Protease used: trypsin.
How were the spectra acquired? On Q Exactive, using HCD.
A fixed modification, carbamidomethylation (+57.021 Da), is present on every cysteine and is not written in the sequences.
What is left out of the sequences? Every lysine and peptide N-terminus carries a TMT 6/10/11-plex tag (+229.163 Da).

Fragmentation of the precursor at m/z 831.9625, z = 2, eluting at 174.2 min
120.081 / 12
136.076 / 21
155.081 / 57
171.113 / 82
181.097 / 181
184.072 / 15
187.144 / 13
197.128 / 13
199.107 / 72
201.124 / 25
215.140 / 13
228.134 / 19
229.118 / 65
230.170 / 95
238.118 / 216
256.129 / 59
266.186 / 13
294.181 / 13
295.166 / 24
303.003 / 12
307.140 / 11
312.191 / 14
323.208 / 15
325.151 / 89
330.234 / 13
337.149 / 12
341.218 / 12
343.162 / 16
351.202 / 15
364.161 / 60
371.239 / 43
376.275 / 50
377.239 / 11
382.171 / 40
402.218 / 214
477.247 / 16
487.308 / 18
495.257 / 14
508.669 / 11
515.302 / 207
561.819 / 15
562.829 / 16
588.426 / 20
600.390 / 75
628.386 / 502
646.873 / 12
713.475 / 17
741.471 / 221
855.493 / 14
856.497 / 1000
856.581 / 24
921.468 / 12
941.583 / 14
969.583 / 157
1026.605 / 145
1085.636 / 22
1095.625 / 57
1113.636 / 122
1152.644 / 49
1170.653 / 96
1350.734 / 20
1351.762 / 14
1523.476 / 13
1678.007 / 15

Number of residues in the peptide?
Its length is 14 residues.

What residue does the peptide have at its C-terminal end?
Y = tyrosine.

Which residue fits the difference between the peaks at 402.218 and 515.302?
Between the peaks lies a gap of 113.084, matching leucine or isoleucine (L/I), for which the residue mass is 113.084.

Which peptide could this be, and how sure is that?
GDLLIDIGSGPTIY (near certain, 99%)

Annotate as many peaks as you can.
136.076 is Imm-Y, 155.081 is int. GP, 171.113 is int. IG, 181.097 is int. PT-H2O, 187.144 is int. TI-CO, 197.128 is int. TI-H2O, 199.107 is int. PT, 201.124 is int. DL-CO, 215.140 is int. TI, 229.118 is int. DL, 230.170 is cleaved tag, 238.118 is int. GPT-H2O, 256.129 is int. GPT, 294.181 is int. PTI-H2O, 295.166 is y2, 312.191 is int. PTI, 343.162 is int. SGPT, 402.218 is b2, 487.308 is a3, 515.302 is b3, 600.390 is a4, 628.386 is b4, 713.475 is a5, 741.471 is b5, 856.497 is b6, 941.583 is a7, 969.583 is b7, 1026.605 is b8, 1085.636 is a9, 1095.625 is b9-H2O, 1113.636 is b9, 1152.644 is b10-H2O, 1170.653 is b10

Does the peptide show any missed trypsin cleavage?
It has none.

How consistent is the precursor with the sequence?
That is an error of +1.5 ppm, since the calculated m/z is 831.9612.

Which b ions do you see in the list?
b2, b3, b4, b5, b6, b7, b8, b9 and b10.